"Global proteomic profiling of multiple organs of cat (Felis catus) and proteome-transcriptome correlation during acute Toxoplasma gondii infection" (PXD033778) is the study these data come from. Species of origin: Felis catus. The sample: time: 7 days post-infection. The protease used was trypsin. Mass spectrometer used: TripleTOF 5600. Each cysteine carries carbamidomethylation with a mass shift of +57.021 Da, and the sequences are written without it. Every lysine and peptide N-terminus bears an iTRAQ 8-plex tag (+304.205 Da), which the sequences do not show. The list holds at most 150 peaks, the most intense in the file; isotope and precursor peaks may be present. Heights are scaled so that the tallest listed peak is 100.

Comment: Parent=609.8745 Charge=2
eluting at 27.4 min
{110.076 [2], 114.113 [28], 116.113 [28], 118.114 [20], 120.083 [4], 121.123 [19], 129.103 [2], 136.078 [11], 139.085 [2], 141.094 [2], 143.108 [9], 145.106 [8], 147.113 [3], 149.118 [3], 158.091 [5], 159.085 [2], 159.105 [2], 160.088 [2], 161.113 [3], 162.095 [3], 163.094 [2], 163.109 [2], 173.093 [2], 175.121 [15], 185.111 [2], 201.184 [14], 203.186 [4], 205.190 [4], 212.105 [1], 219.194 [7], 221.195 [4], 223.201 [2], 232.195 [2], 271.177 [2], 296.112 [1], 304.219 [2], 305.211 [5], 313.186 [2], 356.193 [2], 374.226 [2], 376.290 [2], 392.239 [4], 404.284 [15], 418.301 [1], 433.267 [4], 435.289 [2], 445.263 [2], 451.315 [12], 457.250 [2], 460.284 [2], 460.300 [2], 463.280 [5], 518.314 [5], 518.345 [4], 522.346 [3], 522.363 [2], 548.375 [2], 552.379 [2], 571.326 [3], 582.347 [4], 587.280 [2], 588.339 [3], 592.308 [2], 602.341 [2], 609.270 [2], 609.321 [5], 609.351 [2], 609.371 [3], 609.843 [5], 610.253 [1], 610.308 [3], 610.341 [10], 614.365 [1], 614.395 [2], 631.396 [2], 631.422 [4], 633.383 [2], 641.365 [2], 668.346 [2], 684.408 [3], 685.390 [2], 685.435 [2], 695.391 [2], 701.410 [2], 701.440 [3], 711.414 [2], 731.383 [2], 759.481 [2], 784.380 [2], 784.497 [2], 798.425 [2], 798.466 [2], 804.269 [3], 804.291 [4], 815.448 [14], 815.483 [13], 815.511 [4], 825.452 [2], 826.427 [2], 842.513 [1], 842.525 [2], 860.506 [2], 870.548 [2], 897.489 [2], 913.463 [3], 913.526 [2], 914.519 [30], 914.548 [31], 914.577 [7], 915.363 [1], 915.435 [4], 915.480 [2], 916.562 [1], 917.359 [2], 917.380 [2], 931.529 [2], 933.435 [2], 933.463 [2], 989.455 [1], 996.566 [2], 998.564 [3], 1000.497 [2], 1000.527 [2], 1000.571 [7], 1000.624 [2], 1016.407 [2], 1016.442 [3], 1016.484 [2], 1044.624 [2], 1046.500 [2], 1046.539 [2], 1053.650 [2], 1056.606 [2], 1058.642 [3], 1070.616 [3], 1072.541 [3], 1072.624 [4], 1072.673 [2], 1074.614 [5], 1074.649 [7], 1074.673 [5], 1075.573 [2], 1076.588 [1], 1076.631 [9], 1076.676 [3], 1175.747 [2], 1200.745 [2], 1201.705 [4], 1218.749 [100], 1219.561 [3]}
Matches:
- VNLQTALR: 0.98
Modifications: only the fixed ones
Elemental formula: C46[13C]7H95N16[15N]O15
Theoretical neutral mass: 1217.7399 Da
Intensity explained: 29%
Backbone bonds with an ion: 6 of 7
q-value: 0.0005
From protein: MHC class I antigen alpha chain (FLA-I, A0A6F8X3J8)
Observed mass: 1217.734 Da
Order taken from the database: A6-L7
Identified fragments:
b6-NH3: 914.519
reporter ion: 116.113
reporter ion: 114.113
reporter ion: 118.114
reporter ion: 121.123
y1: 175.121
b1: 404.284
y7: 815.483
y1-NH3: 158.091
b2: 518.314
y5: 588.339
y5-NH3: 571.326
y6: 701.440
y6-NH3: 684.408
y2-NH3: 271.177
b6-H2O: 913.526
b3: 631.396
a1: 376.290
b3-NH3: 614.395
b4: 759.481
y4: 460.284
b5: 860.506
y7-NH3: 798.466
b5-H2O: 842.513